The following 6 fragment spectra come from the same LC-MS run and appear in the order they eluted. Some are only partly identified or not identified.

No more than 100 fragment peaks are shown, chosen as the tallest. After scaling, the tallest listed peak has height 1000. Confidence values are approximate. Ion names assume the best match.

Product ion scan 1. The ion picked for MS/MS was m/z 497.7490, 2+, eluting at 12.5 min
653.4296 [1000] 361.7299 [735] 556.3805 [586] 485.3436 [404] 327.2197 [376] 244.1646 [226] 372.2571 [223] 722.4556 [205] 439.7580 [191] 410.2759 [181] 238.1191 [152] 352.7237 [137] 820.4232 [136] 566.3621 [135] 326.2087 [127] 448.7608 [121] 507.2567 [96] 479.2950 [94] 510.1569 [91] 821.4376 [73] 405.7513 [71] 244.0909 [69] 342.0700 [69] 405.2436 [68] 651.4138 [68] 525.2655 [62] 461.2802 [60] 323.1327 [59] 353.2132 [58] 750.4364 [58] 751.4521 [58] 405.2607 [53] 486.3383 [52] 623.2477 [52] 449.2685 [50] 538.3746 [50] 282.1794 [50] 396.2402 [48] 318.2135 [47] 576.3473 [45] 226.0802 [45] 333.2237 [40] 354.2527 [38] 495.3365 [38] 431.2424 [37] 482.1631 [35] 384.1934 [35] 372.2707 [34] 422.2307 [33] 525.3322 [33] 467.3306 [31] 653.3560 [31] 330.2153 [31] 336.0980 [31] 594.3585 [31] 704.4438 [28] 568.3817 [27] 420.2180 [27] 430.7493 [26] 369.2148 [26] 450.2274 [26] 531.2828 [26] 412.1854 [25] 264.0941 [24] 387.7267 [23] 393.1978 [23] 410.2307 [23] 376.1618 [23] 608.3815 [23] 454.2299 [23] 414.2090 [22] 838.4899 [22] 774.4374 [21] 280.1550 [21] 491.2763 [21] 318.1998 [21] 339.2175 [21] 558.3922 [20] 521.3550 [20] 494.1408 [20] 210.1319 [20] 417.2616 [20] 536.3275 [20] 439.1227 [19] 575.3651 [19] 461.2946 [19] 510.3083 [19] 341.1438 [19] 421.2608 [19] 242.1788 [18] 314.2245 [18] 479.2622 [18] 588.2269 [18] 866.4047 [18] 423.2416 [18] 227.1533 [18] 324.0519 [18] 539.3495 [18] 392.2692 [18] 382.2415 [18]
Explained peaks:
244.1646: y2 +PK
372.2571: y3 +K
485.3436: y4 +L
556.3805: y5 +A
653.4296: y6 +P
327.2197: y6^2+
820.4232: y7 +S(+79.97)
454.2299: y8^2+ +S
342.0700: b3 +SSS(+79.97)
439.1227: b4 +P
510.1569: b5 +A
623.2477: b6 +L
467.3306: y4-H2O
539.3495: y5-NH3
722.4556: y7-H3PO4
361.7299: y7-H3PO4^2+
405.2436: y8-H3PO4^2+
244.0909: b3-H3PO4
341.1438: b4-H3PO4
412.1854: b5-H3PO4
525.2655: b6-H3PO4
653.3560: b7-H3PO4
482.1631: a5
448.7608: prec-H3PO4^2+
282.1794: PAL internal
410.2759: PALK internal
Match: SSS(+79.97)PALKPK
Conf.: very high, 99%
Cleavages seen: 7 of 8; Neutral mass: 993.483 Da

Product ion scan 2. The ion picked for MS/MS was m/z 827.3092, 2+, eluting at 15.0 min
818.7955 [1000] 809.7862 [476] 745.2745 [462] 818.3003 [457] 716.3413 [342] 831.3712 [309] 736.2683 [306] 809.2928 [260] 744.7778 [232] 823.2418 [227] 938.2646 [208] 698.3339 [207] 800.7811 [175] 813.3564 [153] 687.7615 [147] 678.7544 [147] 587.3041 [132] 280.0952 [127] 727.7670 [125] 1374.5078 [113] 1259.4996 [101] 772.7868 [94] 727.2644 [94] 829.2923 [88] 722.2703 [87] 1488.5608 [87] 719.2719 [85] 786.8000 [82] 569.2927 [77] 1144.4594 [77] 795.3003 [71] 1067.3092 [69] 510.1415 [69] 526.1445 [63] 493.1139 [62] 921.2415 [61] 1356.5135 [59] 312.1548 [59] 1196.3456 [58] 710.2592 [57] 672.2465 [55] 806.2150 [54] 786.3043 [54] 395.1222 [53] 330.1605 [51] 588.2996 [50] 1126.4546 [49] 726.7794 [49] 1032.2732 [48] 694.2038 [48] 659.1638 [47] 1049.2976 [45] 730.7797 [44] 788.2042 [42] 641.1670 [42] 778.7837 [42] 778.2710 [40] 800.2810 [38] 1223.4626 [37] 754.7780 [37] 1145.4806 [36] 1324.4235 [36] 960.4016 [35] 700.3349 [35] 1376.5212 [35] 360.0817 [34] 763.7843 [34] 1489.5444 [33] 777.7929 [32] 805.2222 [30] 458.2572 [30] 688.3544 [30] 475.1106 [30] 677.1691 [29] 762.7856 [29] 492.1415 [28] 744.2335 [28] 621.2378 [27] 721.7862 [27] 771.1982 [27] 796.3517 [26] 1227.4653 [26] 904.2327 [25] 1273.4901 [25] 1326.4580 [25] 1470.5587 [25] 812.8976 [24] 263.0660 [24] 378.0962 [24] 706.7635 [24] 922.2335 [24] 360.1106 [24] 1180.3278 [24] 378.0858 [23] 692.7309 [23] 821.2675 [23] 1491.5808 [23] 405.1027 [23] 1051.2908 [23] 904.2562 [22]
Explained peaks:
280.0952: y2 +NM(+15.99)
395.1222: y3 +D
510.1415: y4 +D
694.2038: y6 +S(-18.01)D
823.2418: y7 +E
938.2646: y8 +D
1067.3092: y9 +E
1196.3456: y10 +E
1324.4235: y11 +K
719.2719: y12^2+ +L
762.7856: y13^2+ +S
330.1605: b3 +ESL
458.2572: b4 +K
587.3041: b5 +E
716.3413: b6 +E
831.3712: b7 +D
960.4016: b8 +E
1144.4594: b10 +S(-18.01)D
1259.4996: b11 +D
1374.5078: b12 +D
687.7615: b12^2+
1488.5608: b13 +N
744.7778: b13^2+
263.0660: y2-NH3
378.0962: y3-NH3
492.1415: y4-H2O
493.1139: y4-NH3
677.1691: y6-NH3
805.2222: y7-H2O
806.2150: y7-NH3
921.2415: y8-NH3
1049.2976: y9-H2O
710.2592: y12-H2O^2+
730.7797: y13-CH4SO^2+
312.1548: b3-H2O
569.2927: b5-H2O
698.3339: b6-H2O
813.3564: b7-H2O
1126.4546: b10-H2O
621.2378: b11-H2O^2+
1356.5135: b12-H2O
678.7544: b12-H2O^2+
1470.5587: b13-H2O
736.2683: b13-NH3^2+
795.3003: prec-CH4SO^2+
818.3003: prec-H2O^2+
818.7955: prec-NH3^2+
Match: ESLKEEDES(-18.01)DDDNM(+15.99)
Conf.: moderate, 70%
Alternatives: ESLKEEDESD(-18.01)DDNM(+15.99) (very low, 15%)
Too few site-determining ions to place the modification firmly.
Neutral mass: 1652.604 Da

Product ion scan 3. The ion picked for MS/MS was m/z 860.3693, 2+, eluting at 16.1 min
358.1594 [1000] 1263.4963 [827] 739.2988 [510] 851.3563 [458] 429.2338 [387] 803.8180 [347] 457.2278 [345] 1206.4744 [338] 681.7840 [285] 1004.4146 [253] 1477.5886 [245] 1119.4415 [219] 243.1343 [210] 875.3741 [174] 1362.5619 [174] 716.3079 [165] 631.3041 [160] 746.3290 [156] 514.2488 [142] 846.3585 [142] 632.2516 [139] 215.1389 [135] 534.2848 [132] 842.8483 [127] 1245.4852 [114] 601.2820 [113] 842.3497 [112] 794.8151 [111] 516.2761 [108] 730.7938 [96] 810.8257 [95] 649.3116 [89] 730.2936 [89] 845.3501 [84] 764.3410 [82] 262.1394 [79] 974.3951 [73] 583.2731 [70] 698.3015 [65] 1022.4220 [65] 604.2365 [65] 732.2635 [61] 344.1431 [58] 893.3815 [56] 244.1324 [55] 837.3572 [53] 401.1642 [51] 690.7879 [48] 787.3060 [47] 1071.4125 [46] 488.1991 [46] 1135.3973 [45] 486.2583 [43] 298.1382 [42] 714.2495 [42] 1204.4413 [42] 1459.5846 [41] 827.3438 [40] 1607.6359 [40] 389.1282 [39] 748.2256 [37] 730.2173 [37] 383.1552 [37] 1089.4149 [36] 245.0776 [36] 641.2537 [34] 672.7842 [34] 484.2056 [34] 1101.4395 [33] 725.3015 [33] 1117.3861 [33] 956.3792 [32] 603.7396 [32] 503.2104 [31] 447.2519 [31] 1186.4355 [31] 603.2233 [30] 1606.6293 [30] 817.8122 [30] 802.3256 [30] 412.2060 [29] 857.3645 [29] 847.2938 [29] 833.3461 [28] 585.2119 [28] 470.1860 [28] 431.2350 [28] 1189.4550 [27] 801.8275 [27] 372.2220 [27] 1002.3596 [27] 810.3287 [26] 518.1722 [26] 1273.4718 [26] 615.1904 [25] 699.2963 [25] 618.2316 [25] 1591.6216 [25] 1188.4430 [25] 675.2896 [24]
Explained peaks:
262.1394: y2 +DK
447.2519: y4 +GK
534.2848: y5 +S
631.3041: y6 +D(-18.01)
746.3290: y7 +D
875.3741: y8 +E
1004.4146: y9 +E
1119.4415: y10 +D
1206.4744: y11 +S
603.7396: y11^2+
1263.4963: y12 +G
632.2516: y12^2+
1362.5619: y13 +V
681.7840: y13^2+
1477.5886: y14 +D
739.2988: y14^2+
1606.6293: y15 +E
803.8180: y15^2+
243.1343: b2 +IE
358.1594: b3 +D
457.2278: b4 +V
514.2488: b5 +G
601.2820: b6 +S
716.3079: b7 +D
845.3501: b8 +E
974.3951: b9 +E
1089.4149: b10 +D
1186.4355: b11 +D(-18.01)
1273.4718: b12 +S
787.3060: b15^2+ +GKD
372.2220: y3-H2O
516.2761: y5-H2O
857.3645: y8-H2O
1101.4395: y10-H2O
1189.4550: y11-NH3
1245.4852: y12-H2O
672.7842: y13-H2O^2+
1459.5846: y14-H2O
730.2936: y14-H2O^2+
794.8151: y15-H2O^2+
583.2731: b6-H2O
698.3015: b7-H2O
827.3438: b8-H2O
956.3792: b9-H2O
1071.4125: b10-H2O
215.1389: a2
429.2338: a4
486.2583: a5
851.3563: prec-H2O^2+
245.0776: ED internal
344.1431: EDV internal
389.1282: GSDE internal
401.1642: EDVG internal
730.7938: y14-H2O^2+ iso1
1607.6359: y15 iso1
Match: IEDVGSDEEDD(-18.01)SGKDK
Conf.: very low, 35%
Alternatives: IEDVGSDEED(-18.01)DSGKDK (very low, 25%); IEDVGSDEEDDS(-18.01)GKDK (very low, 20%); IEDVGSDEE(-18.01)DDSGKDK (very low, 10%); anything else (very low, 10%)
Too few site-determining ions to place the modification firmly.
Neutral mass: 1718.724 Da

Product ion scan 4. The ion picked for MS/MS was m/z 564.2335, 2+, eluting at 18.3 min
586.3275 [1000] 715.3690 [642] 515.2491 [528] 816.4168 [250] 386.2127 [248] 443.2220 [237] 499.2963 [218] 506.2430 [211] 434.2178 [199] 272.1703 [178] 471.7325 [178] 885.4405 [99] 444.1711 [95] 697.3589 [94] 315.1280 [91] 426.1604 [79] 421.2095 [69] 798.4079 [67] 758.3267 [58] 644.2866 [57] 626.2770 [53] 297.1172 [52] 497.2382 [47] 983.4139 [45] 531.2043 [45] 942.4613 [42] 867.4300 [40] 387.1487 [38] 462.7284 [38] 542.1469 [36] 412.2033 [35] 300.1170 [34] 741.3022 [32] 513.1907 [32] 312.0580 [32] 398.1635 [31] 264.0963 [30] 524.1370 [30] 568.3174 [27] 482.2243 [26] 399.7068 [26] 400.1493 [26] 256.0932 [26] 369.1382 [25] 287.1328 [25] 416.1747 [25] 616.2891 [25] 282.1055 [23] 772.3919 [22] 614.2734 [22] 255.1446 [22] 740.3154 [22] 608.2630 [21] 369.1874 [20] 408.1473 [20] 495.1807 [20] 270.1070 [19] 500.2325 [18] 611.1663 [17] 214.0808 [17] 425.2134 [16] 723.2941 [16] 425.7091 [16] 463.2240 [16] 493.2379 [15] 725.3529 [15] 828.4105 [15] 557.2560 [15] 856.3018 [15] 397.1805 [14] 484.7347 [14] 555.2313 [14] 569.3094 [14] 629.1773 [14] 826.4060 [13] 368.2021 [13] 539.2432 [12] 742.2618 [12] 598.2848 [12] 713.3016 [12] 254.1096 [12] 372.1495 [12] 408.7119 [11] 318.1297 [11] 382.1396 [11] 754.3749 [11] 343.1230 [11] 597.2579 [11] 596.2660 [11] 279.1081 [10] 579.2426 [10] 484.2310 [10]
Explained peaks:
272.1703: y2 +PR
386.2127: y3 +N
499.2963: y4 +L
586.3275: y5 +S
715.3690: y6 +E
816.4168: y7 +T
408.7119: y7^2+
983.4139: y8 +S(+79.97)
312.0580: b3 +SGS(+79.97)
542.1469: b5 +TE
629.1773: b6 +S
742.2618: b7 +L
856.3018: b8 +N
255.1446: y2-NH3
368.2021: y3-H2O
369.1874: y3-NH3
568.3174: y5-H2O
697.3589: y6-H2O
798.4079: y7-H2O
399.7068: y7-H2O^2+
885.4405: y8-H3PO4
443.2220: y8-H3PO4^2+
942.4613: y9-H3PO4
471.7325: y9-H3PO4^2+
214.0808: b3-H3PO4
315.1280: b4-H3PO4
444.1711: b5-H3PO4
524.1370: b5-H2O
531.2043: b6-H3PO4
611.1663: b6-H2O
644.2866: b7-H3PO4
758.3267: b8-H3PO4
515.2491: prec-H3PO4^2+
555.2313: prec-H2O^2+
300.1170: TES-H2O internal
318.1297: TES internal
Match: SGS(+79.97)TESLNPR
Conf.: very high, 99%
Cleavages seen: 7 of 9; Neutral mass: 1126.452 Da

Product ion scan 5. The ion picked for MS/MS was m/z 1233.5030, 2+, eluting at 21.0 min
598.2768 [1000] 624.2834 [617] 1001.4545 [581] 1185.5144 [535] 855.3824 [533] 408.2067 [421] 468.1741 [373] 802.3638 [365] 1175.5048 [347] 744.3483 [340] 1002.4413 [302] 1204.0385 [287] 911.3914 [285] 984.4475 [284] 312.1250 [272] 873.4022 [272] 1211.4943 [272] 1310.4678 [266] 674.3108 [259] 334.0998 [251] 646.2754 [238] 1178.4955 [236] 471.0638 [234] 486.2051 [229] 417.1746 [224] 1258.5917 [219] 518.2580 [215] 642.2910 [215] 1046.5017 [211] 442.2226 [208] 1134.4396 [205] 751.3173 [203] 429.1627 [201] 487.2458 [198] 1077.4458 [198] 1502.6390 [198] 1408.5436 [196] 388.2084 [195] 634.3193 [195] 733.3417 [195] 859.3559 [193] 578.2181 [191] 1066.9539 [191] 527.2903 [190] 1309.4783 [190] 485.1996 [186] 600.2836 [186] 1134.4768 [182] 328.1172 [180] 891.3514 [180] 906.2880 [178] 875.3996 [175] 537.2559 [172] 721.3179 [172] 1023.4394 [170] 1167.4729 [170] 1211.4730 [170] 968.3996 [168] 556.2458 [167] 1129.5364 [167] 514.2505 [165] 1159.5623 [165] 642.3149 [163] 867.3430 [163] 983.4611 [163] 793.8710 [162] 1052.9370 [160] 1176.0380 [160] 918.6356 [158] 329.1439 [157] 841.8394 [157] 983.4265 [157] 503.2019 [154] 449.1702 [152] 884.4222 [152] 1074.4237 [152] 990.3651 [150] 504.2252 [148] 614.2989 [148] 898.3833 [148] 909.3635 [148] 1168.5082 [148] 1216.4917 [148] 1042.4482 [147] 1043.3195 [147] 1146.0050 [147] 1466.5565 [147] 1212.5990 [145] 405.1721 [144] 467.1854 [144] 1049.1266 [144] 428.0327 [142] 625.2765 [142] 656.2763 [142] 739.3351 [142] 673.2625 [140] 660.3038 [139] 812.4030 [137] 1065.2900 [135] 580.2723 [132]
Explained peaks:
408.2067: y4
537.2559: y5 +E
624.2834: y6 +S
1309.4783: y12
1408.5436: y13 +V
329.1439: b3 +AQE
503.2019: b5 +SS
744.3483: b7 +IQ
873.4022: b8 +E
1001.4545: b9 +Q
1258.5917: b12 +GVT
909.3635: y9-H3PO4
1023.4394: y10-H3PO4
1211.4943: y12-H3PO4
312.1250: b3-NH3
485.1996: b5-H2O
598.2768: b6-H2O
855.3824: b8-H2O
983.4265: b9-H2O
Match: AQESSIQEQGVTSNTS(+79.97)DSESSSK
Conf.: low, 60%
Alternatives: AQESSIQEQGVTSNT(+79.97)SDSESSSK (very low, 35%)
Too few site-determining ions to place the modification firmly.
Neutral mass: 2464.991 Da

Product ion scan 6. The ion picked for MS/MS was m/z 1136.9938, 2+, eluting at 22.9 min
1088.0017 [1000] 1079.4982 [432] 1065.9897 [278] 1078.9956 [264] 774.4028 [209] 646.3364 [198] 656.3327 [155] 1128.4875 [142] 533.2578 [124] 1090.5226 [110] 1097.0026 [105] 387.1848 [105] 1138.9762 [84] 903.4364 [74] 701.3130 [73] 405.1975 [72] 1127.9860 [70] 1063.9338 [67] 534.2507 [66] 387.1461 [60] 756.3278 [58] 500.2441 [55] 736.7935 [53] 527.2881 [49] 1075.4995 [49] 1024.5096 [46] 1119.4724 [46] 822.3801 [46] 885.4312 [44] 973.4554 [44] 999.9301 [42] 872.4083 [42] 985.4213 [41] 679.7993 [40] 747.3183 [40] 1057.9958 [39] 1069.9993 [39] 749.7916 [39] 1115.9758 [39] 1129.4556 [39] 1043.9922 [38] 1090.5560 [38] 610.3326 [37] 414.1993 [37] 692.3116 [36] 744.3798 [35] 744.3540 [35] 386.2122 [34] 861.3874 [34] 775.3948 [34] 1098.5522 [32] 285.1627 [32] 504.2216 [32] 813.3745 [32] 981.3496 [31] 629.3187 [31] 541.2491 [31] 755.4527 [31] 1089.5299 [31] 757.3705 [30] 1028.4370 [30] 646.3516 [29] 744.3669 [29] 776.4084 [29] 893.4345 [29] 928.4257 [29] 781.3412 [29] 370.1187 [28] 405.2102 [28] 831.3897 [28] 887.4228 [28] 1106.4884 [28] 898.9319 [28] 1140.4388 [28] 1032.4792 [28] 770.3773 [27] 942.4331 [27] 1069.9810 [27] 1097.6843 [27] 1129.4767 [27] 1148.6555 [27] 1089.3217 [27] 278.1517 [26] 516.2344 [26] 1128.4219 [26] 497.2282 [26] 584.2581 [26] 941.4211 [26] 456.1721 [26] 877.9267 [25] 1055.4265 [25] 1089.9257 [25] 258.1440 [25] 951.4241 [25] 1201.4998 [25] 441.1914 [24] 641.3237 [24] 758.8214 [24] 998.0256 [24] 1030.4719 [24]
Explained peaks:
405.1975: y3 +EEK
533.2578: y4 +Q
646.3364: y5 +I
774.4028: y6 +Q
903.4364: y7 +E
1032.4792: y8 +E
285.1627: b2 +RQ
527.2881: b4 +EI
656.3327: b5 +E
872.4083: b7 +SE
973.4554: b8 +T
1063.9338: b17^2+
258.1440: y2-H2O
387.1848: y3-H2O
516.2344: y4-NH3
629.3187: y5-NH3
757.3705: y6-NH3
885.4312: y7-H2O
701.3130: b12-H3PO4^2+
1055.4265: b17-NH3^2+
386.2122: a3
1088.0017: prec-H3PO4^2+
1127.9860: prec-H2O^2+
1128.4875: prec-NH3^2+
387.1461: EEQ internal
Match: RQEIESETTS(+79.97)EEQIQEEK
Conf.: low, 60%
Alternatives: RQEIESETT(+79.97)SEEQIQEEK (very low, 35%)
Too few site-determining ions to place the modification firmly.
Neutral mass: 2271.973 Da

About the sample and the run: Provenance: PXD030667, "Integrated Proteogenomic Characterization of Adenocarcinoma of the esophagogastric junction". Source organism: Homo sapiens. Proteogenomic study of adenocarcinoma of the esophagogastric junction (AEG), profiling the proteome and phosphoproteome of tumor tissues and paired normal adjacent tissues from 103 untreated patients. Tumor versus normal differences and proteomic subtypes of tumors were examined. For digestion, trypsin was used. MS used: autoflex.